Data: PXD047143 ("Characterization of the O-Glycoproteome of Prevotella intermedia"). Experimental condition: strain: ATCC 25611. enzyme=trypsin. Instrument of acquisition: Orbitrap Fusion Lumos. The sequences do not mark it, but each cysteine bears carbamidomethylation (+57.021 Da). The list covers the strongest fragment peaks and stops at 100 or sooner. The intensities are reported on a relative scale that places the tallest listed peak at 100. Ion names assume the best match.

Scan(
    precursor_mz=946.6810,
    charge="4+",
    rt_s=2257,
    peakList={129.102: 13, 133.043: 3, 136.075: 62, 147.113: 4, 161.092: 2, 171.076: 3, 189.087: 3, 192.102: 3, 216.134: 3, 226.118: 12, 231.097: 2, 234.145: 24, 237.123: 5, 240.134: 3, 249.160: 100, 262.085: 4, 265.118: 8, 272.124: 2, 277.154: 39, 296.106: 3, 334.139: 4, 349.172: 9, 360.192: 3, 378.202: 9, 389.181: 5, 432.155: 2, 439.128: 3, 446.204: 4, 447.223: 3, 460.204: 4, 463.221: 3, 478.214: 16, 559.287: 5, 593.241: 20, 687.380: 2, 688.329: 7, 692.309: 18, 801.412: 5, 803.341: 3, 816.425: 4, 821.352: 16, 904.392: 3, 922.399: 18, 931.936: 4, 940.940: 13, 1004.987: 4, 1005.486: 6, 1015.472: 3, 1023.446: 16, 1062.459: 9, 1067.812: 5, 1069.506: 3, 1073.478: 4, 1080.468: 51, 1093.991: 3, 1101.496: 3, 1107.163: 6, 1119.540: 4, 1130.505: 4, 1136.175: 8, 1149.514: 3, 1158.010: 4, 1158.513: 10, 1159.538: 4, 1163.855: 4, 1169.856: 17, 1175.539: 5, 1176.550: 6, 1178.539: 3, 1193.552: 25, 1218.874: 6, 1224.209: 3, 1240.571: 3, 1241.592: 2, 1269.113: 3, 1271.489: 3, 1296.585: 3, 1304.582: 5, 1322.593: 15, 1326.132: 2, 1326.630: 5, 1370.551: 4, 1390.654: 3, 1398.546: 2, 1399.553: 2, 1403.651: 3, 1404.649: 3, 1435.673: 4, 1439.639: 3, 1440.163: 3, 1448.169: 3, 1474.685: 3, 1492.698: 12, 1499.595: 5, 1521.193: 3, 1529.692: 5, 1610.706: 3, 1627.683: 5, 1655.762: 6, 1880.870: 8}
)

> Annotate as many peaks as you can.
y1 (147.113), y2 (234.145), y3 (349.172), y4 (478.214), y5 (593.241), y6 (692.309), y7 (821.352), y8 (922.399), y9 (1023.446), y10 (1080.468), y11 (1193.552), y12 (1322.593), y13 (1435.673), y14 (1492.698), y15 (1655.762), y17 (1880.870), y17^2 (940.940), y18^2 (1004.987), y19^2 (1069.506), y21^2 (1176.550), y23^2 (1269.113), y24^2 (1326.132), y25^2 (1390.654), y26^2 (1448.169), y27^2 (1529.692), y28^3 (1073.478), y29^3 (1107.163), y30^3 (1136.175), y31^3 (1169.856), y32^3 (1224.209), b2 (277.154), b3 (378.202), y1-H2O (129.102), y2-H2O (216.134), y4-H2O (460.204), y4-NH3^2 (231.097), y7-H2O (803.341), y8-H2O (904.392), y10-H2O (1062.459), y11-H2O (1175.539), y12-H2O (1304.582), y14-H2O (1474.685), y17-H2O^2 (931.936), y27-NH3^2 (1521.193), b3-H2O (360.192), b4-H2O (447.223), a2 (249.160), int(TS-CO) (161.092), int(TS-H2O) (171.076), int(TS) (189.087), int(PQ) (226.118), int(YT-CO) (237.123), int(TC) (262.085), int(YT) (265.118), int(PQY) (389.181), int(CYD) (439.128), int(PQYG) (446.204), int(YGLE) (463.221), int(PQYGL) (559.287), int(PQYGLE) (688.329), imm. C(cam) (133.043), imm. Y (136.075), y18^2+i (1005.486), y24^2+i (1326.630)

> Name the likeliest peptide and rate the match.
IYTSTCYDENGKDVEKPQYGLELGTTEVDEDSK, probability 99%